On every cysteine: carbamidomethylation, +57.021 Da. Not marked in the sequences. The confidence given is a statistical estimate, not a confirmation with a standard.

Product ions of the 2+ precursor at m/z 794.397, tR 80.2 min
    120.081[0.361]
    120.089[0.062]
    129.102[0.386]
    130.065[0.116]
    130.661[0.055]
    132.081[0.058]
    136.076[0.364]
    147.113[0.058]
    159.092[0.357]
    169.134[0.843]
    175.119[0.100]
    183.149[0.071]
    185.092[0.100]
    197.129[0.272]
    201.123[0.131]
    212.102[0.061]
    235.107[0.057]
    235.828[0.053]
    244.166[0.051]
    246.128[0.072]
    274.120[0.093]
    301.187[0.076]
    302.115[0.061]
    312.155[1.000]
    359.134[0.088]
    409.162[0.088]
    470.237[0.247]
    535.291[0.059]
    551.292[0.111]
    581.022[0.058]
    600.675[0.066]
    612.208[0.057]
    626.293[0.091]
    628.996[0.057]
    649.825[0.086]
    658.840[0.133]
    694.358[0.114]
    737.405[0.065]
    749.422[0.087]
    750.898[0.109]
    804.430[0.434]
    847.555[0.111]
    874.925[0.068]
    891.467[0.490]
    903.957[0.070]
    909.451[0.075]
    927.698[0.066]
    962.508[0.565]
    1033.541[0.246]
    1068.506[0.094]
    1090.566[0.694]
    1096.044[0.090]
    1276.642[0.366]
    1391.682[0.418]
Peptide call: PVDWGAASPAVQSFR - very high, 99%
Molecular formula: C72H106N20O21
Theoretical neutral mass: 1586.7841 Da
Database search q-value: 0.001
Protein's organism: Bos taurus
Measured neutral mass: 1586.779 Da
Interpreted peaks:
    120.081[0.361] imm(F)
    120.089[0.062] ?
    129.102[0.386] ?
    130.065[0.116] ?
    130.661[0.055] ?
    132.081[0.058] ?
    136.076[0.364] ?
    147.113[0.058] ?
    159.092[0.357] imm(W)
    169.134[0.843] a2
    175.119[0.100] y1
    183.149[0.071] ?
    185.092[0.100] int SP
    197.129[0.272] b2
    201.123[0.131] ?
    212.102[0.061] ?
    235.107[0.057] int SF
    235.828[0.053] ?
    244.166[0.051] ?
    246.128[0.072] ?
    274.120[0.093] int DW-CO
    301.187[0.076] ?
    302.115[0.061] int DW
    312.155[1.000] b3
    359.134[0.088] int DWG
    409.162[0.088] ?
    470.237[0.247] ?
    535.291[0.059] ?
    551.292[0.111] ?
    581.022[0.058] ?
    600.675[0.066] ?
    612.208[0.057] ?
    626.293[0.091] b6
    628.996[0.057] ?
    649.825[0.086] ?
    658.840[0.133] ?
    694.358[0.114] ?
    737.405[0.065] ?
    749.422[0.087] ?
    750.898[0.109] ?
    804.430[0.434] y7
    847.555[0.111] ?
    874.925[0.068] ?
    891.467[0.490] y8
    903.957[0.070] ?
    909.451[0.075] ?
    927.698[0.066] ?
    962.508[0.565] y9
    1033.541[0.246] y10
    1068.506[0.094] ?
    1090.566[0.694] y11
    1096.044[0.090] ?
    1276.642[0.366] y12
    1391.682[0.418] y13

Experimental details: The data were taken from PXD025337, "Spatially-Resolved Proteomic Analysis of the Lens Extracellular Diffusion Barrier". The specimen is from Bos taurus. Experimental condition: material: lens cortex (laser capture microdissected). Enzymatic digestion was performed using trypsin. Instrument and fragmentation method: Q Exactive Plus, HCD.